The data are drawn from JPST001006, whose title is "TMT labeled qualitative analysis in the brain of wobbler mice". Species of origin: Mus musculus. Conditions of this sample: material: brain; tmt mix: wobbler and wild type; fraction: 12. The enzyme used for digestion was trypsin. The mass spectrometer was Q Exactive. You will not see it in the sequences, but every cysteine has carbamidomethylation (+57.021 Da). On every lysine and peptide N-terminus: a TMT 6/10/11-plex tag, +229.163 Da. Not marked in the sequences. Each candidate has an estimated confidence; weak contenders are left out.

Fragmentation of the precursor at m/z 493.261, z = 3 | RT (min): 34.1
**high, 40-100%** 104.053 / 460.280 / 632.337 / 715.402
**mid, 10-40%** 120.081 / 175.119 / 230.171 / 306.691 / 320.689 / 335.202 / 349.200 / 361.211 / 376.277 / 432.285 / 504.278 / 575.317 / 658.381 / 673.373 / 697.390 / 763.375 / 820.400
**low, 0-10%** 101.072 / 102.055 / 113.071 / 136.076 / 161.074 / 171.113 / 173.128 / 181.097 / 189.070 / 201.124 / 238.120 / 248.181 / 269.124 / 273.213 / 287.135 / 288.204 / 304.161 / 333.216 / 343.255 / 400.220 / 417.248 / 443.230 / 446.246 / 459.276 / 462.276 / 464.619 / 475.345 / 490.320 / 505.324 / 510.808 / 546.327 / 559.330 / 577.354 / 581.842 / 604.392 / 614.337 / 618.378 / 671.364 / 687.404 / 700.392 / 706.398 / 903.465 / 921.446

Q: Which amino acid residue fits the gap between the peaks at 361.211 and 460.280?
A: Spacing 99.069 -> valine (V), residue mass 99.068.

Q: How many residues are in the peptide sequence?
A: Length: 12 residues.

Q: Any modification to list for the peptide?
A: Nope.

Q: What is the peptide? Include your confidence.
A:
1) MVPTGMGASLER (99%)

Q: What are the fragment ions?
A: immonium E (102.055) | immonium M (104.053) | int. GM-28 (161.074) | int. SL-28 (173.128) | y1 (175.119) | int. GM (189.070) | int. SL (201.124) | intact tag (230.171) | y2-17 (287.135) | y2 (304.161) | a1 (333.216) | b1 (361.211) | y3-17 (400.220) | y3 (417.248) | a2 (432.285) | b2 (460.280) | y4 (504.278) | y5 (575.317) | y6 (632.337) | b4 (658.381) | a5 (687.404) | b5-18 (697.390) | b5 (715.402) | y7 (763.375) | y8 (820.400) | b7 (903.465) | y9 (921.446)

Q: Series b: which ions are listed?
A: b1, b2, b4, b5 and b7.

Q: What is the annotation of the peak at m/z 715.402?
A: Ion: b5. m/z: 715.402. Corresponds to the first 5 residues (MVPTG), charge 1+.